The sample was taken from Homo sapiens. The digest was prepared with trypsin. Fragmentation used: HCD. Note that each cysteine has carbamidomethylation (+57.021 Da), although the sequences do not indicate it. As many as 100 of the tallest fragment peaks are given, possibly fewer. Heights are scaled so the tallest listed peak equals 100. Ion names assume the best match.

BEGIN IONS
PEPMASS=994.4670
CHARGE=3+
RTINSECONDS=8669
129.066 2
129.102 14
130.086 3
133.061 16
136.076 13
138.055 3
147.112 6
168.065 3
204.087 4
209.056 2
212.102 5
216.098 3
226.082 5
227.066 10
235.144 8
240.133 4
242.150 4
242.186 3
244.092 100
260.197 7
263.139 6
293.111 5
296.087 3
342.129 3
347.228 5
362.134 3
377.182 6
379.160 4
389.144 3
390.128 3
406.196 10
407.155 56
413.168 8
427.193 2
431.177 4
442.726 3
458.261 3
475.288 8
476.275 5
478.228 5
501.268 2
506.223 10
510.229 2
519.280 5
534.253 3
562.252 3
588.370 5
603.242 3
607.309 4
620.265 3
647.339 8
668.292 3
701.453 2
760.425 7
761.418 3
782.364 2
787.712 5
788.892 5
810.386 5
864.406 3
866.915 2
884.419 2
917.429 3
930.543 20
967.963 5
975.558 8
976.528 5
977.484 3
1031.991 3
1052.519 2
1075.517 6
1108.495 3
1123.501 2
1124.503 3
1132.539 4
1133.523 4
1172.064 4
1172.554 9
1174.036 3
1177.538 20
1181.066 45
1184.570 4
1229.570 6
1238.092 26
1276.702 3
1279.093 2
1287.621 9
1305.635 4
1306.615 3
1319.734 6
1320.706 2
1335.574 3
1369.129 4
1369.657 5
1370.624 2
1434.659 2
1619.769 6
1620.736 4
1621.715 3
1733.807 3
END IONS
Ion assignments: y1-H2O (129.102), y1-NH3 (130.086), immonium Y (136.076), y1 (147.112), internal NP (212.102), a2 (216.098), b2-H2O (226.082), b2-NH3 (227.066), internal YV-CO (235.144), y2-H2O (242.186), b2 (244.092), y2 (260.197), internal YV (263.139), internal YVN (377.182), a3 (379.160), b3-H2O (389.144), b3-NH3 (390.128), b3 (407.155), internal PNSQ (427.193), y4-H2O (458.261), y4 (476.275), a4 (478.228), b4 (506.223), b5-NH3 (603.242), y5 (607.309), b5 (620.265), y14++ (810.386), y7 (864.406), y15++ (866.915), y17++ (967.963), y18++ (1031.991), y19++ (1075.517), y20++ (1132.539), y21-H2O++ (1172.064), y21-NH3++ (1172.554), y10 (1177.538), y21++ (1181.066), y22-NH3++ (1229.570), y22++ (1238.092), y23-NH3++ (1279.093), y23++ (1287.621), y11 (1305.635), y12 (1434.659), y14 (1619.769)
Top candidate: DQYVNPNSQTTLGQEKPSEQEMSEIK via the M+1 peak
ID confidence: 90%
Modifications: none; Calculated monoisotopic mass: 2979.3768 Da; Share of listed intensity explained: 65%; Backbone bonds with an ion: 18 of 25; Protein's organism: Homo sapiens; Measured neutral mass: 2980.379 Da (M+1 peak); Residues the ladder does not order: D1-Q2, G13-Q14, P17-E19, Q20-E21, S23-E24